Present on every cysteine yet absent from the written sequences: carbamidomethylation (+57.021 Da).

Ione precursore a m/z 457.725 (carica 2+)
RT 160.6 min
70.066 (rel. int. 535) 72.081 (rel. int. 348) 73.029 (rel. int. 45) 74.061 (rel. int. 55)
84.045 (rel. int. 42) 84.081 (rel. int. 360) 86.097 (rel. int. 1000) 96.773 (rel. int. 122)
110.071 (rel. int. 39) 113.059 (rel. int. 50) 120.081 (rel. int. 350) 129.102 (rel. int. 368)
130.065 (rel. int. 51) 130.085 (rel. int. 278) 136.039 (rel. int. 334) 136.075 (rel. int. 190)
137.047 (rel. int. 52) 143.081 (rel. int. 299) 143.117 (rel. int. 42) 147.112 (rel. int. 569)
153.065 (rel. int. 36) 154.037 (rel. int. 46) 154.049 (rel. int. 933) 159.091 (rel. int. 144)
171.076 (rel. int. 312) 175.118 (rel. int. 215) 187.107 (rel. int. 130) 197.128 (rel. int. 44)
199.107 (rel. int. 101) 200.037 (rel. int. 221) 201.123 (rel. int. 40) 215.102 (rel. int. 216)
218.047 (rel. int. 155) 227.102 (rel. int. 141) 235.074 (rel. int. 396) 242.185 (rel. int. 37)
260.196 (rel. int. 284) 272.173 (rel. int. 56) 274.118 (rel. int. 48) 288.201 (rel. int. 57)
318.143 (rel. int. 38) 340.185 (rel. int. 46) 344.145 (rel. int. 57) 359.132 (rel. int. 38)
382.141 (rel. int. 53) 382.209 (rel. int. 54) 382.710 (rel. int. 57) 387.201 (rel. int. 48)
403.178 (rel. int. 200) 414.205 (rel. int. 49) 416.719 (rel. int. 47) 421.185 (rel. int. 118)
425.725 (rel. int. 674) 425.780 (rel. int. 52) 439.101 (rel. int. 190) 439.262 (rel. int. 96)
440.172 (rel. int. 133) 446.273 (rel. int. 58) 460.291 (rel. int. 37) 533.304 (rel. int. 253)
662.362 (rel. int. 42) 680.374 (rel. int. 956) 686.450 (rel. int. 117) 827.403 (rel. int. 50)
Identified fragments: 86.097 is L/I immonium, 680.374 is y5, 425.725 is precursor-CH4SO^2, 147.112 is y1, 235.074 is b2, 129.102 is y1-H2O, 84.081 is K-NH3 immonium, 120.081 is F immonium, 171.076 is b2-CH4SO, 260.196 is y2, 130.085 is y1-NH3, 533.304 is y4, 159.091 is W immonium, 421.185 is internal FSW, 446.273 is y3, 382.209 is y6-CH4SO^2, 382.141 is b3, 827.403 is y6, 414.205 is y6^2, 387.201 is internal SWL, 662.362 is y5-H2O, 318.143 is b3-CH4SO, 242.185 is y2-H2O
Peptide call: SM(+15.99)FSWLK
Confidence: very high
Calculated mass: 913.4368 Da | Share of listed intensity explained: 53% | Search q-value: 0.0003 | Observed mass: 913.435 Da | Residues whose order the peaks leave open: none

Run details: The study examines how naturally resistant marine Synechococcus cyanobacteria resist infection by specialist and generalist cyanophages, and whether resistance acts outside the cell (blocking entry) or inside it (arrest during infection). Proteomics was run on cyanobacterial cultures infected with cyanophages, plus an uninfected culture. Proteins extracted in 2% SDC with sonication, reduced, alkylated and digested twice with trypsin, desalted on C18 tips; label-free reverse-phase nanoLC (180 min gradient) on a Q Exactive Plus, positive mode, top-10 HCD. Conditions of this sample: organism: Synechococcus; treatment: cyanophage infection. The proteins were cleaved with trypsin. Which fragmentation method? HCD.